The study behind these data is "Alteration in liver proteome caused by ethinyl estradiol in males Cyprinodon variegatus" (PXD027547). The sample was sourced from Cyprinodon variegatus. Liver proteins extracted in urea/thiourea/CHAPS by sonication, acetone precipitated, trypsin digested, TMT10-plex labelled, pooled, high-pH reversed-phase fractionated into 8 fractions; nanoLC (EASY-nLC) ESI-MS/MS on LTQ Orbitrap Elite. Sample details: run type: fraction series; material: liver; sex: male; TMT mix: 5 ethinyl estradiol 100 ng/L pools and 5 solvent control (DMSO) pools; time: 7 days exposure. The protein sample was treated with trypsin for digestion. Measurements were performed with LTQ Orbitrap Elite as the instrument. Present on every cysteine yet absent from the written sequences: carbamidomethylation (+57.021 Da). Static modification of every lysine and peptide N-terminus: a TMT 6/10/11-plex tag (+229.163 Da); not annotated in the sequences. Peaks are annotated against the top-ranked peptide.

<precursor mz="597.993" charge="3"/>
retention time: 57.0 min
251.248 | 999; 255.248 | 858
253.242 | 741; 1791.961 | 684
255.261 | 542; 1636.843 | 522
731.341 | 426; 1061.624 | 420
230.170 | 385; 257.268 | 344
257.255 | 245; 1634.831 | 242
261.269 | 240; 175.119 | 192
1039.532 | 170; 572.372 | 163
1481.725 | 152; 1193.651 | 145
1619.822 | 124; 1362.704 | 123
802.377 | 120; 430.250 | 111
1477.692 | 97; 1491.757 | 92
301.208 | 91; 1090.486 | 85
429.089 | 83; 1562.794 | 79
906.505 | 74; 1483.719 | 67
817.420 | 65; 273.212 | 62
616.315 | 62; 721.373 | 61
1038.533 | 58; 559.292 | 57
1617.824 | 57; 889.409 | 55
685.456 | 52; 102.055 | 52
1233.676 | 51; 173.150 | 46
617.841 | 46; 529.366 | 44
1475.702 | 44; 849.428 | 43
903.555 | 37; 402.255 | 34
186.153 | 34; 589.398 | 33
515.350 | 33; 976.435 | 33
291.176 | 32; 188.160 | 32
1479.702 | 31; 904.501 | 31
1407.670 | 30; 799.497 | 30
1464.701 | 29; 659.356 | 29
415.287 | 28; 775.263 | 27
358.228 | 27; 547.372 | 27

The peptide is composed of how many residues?
Residue count: 13.

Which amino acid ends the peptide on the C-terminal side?
Arginine (R).

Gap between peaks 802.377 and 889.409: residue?
It works out to 87.032, which fits serine (S) (residue mass 87.032).

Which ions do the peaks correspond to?
ion	m/z
imm. E	102.055
y1	175.119
whole tag	230.170
a1	273.212
b1	301.208
a2	402.255
b2	430.250
y2-17	515.350
b3	559.292
y3-17	572.372
y3	589.398
b4	616.315
y4-17	685.456
b5	731.341
y5-17	799.497
b6	802.377
b7	889.409
y6	903.555
b8	976.435
y8	1061.624
b9	1090.486
y10	1233.676
y11	1362.704
y12	1491.757
precursor	1791.961

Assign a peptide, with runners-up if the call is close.
AEEGDASSNLGKR
P(correct): 99%

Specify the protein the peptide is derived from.
Dimethylglycine dehydrogenase, mitochondrial (A0A3Q2CYX2), residues 38 to 50.

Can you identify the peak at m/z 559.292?
m/z 559.292 is b3: the first 3 residues (AEE), charge 1+.